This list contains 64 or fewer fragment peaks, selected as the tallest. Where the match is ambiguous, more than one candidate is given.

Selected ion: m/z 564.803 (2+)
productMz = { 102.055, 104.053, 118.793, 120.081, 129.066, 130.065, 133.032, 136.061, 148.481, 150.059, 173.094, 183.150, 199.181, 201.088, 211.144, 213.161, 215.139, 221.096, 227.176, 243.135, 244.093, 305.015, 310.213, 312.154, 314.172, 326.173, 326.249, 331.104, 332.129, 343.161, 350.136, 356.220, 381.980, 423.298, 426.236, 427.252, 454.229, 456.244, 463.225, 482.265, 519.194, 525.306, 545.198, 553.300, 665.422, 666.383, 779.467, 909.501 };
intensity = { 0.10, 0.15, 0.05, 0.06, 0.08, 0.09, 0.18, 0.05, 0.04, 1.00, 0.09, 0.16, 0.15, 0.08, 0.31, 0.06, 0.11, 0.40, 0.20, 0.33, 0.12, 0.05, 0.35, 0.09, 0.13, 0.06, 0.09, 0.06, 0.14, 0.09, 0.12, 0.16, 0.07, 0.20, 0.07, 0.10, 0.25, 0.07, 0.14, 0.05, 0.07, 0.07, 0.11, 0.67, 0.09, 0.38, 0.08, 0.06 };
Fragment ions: y1 150.059, y2 221.096, y3 350.136, y4 463.225, b2 129.066, b3 244.093, b5 454.229, b6 553.300, b7 666.383, b8 779.467, y3-H2O 332.129, a5 426.236, a6 525.306, int(EA-CO) 173.094, int(PL-CO) 183.150, int(IL-CO) 199.181, int(EA) 201.088, int(PL) 211.144, int(LV) 213.161, int(LE-CO) 215.139, int(IL) 227.176, int(LE) 243.135, int(PLV) 310.213, int(LEA) 314.172, int(DPL) 326.173, int(ILE) 356.220, int(PLVI) 423.298, int(ILEA) 427.252, int(PLVILE) 665.422, imm E 102.055, imm M 104.053
Peptide matches:
#1 AGDPLVILEAM - high
Mods: none
Calculated monoisotopic mass: 1127.5896 Da
Matched intensity: 83%
From protein: Glutaconyl-CoA decarboxylase (SAMN02745219_00415, A0A1M6BJZ0)
Protein positions: 100-110
Order not fixed by the main ion series: A1-G2, P4-L5

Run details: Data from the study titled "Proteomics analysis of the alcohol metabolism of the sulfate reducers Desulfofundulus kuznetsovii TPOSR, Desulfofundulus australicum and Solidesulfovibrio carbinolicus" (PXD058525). Mid-exponential cells pelleted, sonicated, reduced (DTT), urea-denatured, acrylamide-alkylated, protein aggregation capture on magnetic beads, on-bead trypsin digestion, C8 cleanup; label-free nLC-MS/MS on Orbitrap Exploris 480. The sample: organism: Desulfofundulus kuznetsovii; strain: TPOSR; material: cells; genotype: wild type; treatment: electron donor: butanol; dose: 5 mM; medium: sulfate basal medium with cobalt and vitamin B12; time: mid-exponential phase; setting: 55 °C. The digestion used trypsin. Acquired on Orbitrap Exploris 480 with HCD.